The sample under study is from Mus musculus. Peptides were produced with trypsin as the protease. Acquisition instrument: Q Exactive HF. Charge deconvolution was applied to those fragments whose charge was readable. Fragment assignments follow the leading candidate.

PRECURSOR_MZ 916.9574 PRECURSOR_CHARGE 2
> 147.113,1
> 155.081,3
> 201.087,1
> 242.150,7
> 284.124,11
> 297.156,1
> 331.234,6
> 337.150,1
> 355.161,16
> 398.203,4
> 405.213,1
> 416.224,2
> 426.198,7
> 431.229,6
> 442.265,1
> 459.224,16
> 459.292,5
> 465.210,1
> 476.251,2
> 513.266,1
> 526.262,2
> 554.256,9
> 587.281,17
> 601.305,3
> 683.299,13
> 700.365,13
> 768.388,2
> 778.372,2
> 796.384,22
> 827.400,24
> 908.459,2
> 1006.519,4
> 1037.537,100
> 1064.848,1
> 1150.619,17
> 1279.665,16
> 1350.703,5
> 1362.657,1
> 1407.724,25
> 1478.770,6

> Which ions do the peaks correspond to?
416.224 -> y4+; 601.305 -> y7+; 827.400 -> y9+; 1037.537 -> y11+; 1150.619 -> y12+; 1279.665 -> y13+; 1350.703 -> y14+; 1407.724 -> y15+; 1478.770 -> y16+; 155.081 -> b2+; 284.124 -> b3+; 355.161 -> b4+; 426.198 -> b5+; 554.256 -> b7+; 683.299 -> b8+; 796.384 -> b9+; 1006.519 -> b11+; 337.150 -> b4-H2O+; 465.210 -> b6-H2O+; 778.372 -> b9-H2O+; 398.203 -> a5+; 526.262 -> a7+; 768.388 -> a9+; 201.087 -> internal-EA

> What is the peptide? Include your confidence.
PGEAAGAELPLPEAGGPGSR
Match confidence: 0.99

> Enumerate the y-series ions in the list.
y4, y7, y9, y11, y12, y13, y14, y15 and y16.

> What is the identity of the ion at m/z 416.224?
m/z 416.224 corresponds to y4+, i.e. the last 4 residues (PGSR), charge 1+.

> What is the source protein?
NAC-alpha domain-containing protein 1 (Nacad, Q5SWP3), residues 70 to 89.